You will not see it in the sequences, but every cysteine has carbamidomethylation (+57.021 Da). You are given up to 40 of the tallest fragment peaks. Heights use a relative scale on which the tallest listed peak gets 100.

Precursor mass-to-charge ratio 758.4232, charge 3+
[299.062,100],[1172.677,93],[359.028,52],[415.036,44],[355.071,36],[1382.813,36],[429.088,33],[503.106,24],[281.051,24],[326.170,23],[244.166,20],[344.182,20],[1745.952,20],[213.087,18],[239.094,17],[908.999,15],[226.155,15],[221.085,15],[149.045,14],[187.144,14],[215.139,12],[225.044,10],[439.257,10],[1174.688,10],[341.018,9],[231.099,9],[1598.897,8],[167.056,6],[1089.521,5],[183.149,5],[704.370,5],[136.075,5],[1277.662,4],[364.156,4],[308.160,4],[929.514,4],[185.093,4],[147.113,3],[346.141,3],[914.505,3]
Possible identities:
* ETILAFSEPIPEHILNPKPK, probable, 90%
Backbone bonds with an ion: 9 of 19 | Measured neutral mass: 2272.248 Da
Peak assignments:
1172.677 → y10
1382.813 → y12
326.170 → b3-H2O
244.166 → y2
344.182 → b3
1745.952 → y15
213.087 → b2-H2O
908.999 → y16++
226.155 → y2-H2O
439.257 → b4-H2O
231.099 → b2
1598.897 → y14
704.370 → internal PEHILN
147.113 → y1

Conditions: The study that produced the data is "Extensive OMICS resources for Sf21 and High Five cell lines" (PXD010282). Species listed for the study: Spodoptera frugiperda and Trichoplusia ni. Experimental condition: strain: High Five; material: cells; extract: tryptic peptides, high pH reversed-phase prefractionated; method: MaxQuant Andromeda peak list, HCD FTMS. Peptides were produced with trypsin as the protease. Charge deconvolution was applied to those fragments whose charge was readable.